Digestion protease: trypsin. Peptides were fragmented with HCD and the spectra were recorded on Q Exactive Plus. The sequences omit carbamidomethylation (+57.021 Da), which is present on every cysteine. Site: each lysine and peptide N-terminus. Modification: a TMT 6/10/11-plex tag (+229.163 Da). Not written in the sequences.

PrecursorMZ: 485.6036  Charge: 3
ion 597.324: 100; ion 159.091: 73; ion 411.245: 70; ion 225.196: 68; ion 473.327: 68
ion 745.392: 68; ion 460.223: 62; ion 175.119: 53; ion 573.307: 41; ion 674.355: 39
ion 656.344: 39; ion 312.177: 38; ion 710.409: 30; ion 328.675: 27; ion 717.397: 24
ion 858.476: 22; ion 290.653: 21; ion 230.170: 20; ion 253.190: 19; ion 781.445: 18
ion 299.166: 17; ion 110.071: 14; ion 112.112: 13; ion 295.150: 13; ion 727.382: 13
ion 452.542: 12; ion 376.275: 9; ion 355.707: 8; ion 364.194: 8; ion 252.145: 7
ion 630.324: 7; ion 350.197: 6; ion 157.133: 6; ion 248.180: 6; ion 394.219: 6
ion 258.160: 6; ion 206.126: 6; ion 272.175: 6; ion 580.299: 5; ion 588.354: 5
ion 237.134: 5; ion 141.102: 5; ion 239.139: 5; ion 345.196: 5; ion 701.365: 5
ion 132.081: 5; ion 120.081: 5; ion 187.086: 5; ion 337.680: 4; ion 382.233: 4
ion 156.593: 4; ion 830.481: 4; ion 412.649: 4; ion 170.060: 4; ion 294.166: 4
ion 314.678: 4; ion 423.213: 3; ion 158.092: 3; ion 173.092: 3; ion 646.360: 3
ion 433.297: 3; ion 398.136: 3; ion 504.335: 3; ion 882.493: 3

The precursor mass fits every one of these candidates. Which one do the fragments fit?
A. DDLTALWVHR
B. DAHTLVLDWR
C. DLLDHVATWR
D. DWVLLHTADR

Choose A, DDLTALWVHR.

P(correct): 99%
Peaks accounted for:
- 597.324: y4
- 159.091: immonium W
- 411.245: y3
- 745.392: b5
- 460.223: b2
- 175.119: y1
- 573.307: b3
- 674.355: b4
- 656.344: b4-H2O
- 312.177: y2
- 710.409: y5
- 717.397: a5
- 858.476: b6
- 290.653: y4-NH3++
- 230.170: cleaved tag
- 781.445: y6
- 299.166: y4++
- 110.071: immonium H
- 295.150: y2-NH3
- 727.382: b5-H2O
- 355.707: y5++
- 394.219: y3-NH3
- 206.126: y3++
- 580.299: y4-NH3
- 237.134: int VH
- 345.196: b1
- 156.593: y2++
- 830.481: a6
- 294.166: y2-H2O
- 423.213: int WVH
- 158.092: y1-NH3
- 173.092: int TA
- 646.360: a4
- 882.493: y7